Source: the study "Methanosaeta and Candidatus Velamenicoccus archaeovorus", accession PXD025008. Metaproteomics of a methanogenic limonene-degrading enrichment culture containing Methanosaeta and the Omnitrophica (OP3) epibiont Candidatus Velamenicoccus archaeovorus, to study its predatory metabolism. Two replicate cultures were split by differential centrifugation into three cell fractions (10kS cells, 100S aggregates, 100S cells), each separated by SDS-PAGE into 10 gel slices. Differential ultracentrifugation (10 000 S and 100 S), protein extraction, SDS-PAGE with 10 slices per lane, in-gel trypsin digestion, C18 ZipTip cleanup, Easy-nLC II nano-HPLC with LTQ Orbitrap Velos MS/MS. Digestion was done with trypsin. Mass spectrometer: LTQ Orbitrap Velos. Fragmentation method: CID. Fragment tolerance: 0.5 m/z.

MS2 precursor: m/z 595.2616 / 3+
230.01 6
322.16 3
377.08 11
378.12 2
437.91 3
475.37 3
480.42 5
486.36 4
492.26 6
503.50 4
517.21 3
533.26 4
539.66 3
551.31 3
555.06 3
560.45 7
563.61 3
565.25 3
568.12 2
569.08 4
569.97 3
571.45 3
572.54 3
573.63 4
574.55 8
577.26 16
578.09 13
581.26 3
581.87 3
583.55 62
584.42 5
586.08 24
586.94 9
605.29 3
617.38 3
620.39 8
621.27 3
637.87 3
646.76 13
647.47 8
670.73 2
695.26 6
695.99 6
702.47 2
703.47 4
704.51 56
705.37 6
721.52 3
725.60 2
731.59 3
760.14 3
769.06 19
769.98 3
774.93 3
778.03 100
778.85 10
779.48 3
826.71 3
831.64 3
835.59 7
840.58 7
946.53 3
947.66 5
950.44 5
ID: NDFDLTKGDGTSNEDR
P(correct): 99%
Runners-up: nothing close
Modifications: none
Molecular formula: C71H110N22O32
Monoisotopic mass: 1782.7656 Da
Precursor error: -1.5 ppm
Explained intensity: 47%
Bonds covered: 7 of 15
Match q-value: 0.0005
Stretches of unproven order: N1-D2, T6-K7, G8-T11, N13-R16
Matched peaks:
b2 230.01
b3 377.08
b3 isotope 378.12
b4 492.26
y4 533.26
a5 577.26
b5 605.29
y5 620.39
y5 isotope 621.27
y12²⁺ 646.76
y13²⁺ 704.51
y14-H2O²⁺ 769.06
y14²⁺ 778.03
y9 950.44